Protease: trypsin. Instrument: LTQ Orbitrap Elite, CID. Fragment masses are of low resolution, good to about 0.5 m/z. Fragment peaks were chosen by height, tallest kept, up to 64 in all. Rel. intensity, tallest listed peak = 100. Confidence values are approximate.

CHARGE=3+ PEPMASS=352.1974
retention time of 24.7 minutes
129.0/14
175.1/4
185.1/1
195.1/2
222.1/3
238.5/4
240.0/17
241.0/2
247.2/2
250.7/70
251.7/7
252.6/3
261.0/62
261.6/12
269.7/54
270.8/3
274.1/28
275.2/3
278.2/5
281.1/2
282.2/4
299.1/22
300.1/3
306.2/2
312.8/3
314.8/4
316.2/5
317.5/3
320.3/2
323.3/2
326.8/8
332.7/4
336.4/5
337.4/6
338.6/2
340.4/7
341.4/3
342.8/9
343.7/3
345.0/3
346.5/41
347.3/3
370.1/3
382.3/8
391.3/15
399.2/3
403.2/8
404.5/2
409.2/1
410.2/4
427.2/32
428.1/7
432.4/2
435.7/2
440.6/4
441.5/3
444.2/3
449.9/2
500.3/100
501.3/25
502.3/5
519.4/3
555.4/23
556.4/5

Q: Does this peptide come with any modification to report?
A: Yes, the peptide carries formylation on the N-terminus.

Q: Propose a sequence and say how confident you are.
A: [+27.9949]-RNQKPEVR - 0.85

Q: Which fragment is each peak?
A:
mz,ion
175.1,y(1)
274.1,y(2)
403.2,y(3)
500.3,y(4)
250.7,y(4)^2+
435.7,y(7)^2+
299.1,b(2)
427.2,b(3)
555.4,b(4)
326.8,b(5)^2+
391.3,b(6)^2+
281.1,b(2)-H2O
346.5,parent-H2O^3+
428.1,b(3) iso1
501.3,y(4) iso1
556.4,b(4) iso1

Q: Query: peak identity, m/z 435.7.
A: m/z: 435.7 | Ion: y(7)^2+ | Description: the last 7 residues (NQKPEVR), charge 2+

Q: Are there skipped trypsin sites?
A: 1, after R1.

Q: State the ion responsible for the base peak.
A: That's y(4) at m/z 500.3, in other words the last 4 residues (PEVR), charge 1+.